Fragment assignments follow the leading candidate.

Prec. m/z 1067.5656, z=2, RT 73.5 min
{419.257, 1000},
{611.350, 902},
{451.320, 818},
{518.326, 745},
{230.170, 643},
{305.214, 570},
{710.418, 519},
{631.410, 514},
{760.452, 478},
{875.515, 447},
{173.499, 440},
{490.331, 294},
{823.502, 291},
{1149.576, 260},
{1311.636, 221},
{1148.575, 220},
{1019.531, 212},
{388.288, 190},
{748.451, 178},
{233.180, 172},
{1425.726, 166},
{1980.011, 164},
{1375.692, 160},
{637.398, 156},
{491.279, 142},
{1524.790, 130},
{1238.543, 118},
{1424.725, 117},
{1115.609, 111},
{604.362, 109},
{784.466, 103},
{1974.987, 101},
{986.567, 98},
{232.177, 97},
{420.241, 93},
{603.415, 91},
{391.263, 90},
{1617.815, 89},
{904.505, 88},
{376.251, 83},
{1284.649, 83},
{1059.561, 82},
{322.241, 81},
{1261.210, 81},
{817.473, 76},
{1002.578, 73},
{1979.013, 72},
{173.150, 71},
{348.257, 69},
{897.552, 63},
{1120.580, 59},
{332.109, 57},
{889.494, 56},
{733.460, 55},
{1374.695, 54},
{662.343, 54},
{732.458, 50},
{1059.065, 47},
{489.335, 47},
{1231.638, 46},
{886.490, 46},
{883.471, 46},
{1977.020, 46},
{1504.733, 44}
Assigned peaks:
m/z 305.214: whole tag
m/z 332.109: int SDE
m/z 391.263: a1
m/z 419.257: b1
m/z 451.320: y1
m/z 490.331: a2
m/z 518.326: b2
m/z 603.415: a3
m/z 611.350: y2
m/z 631.410: b3
m/z 710.418: y3
m/z 732.458: a4
m/z 760.452: b4
m/z 817.473: b5
m/z 823.502: y4
m/z 886.490: b6-H2O
m/z 904.505: b6
m/z 986.567: y5
m/z 1019.531: b7
m/z 1059.065: prec-NH3++
m/z 1059.561: prec-NH3++ isotope
m/z 1115.609: y6
m/z 1120.580: a8
m/z 1148.575: b8
m/z 1149.576: b8 isotope
m/z 1311.636: b9
m/z 1374.695: y9
m/z 1424.725: b10
m/z 1425.726: b10 isotope
Top candidate: (+304.21)-NVLEGSDEYLVC(+57.02)K(+304.21) (very high, 99%)
Modifications: a TMTpro tag on the N-terminus, carbamidomethylation on C12 and a TMTpro tag on K13 | Cleavages seen: 12 of 12

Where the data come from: Source organism: Rattus norvegicus. Sample details: material: whole brain. Cleaved with trypsin. Instrument: Orbitrap Fusion; fragmentation: HCD.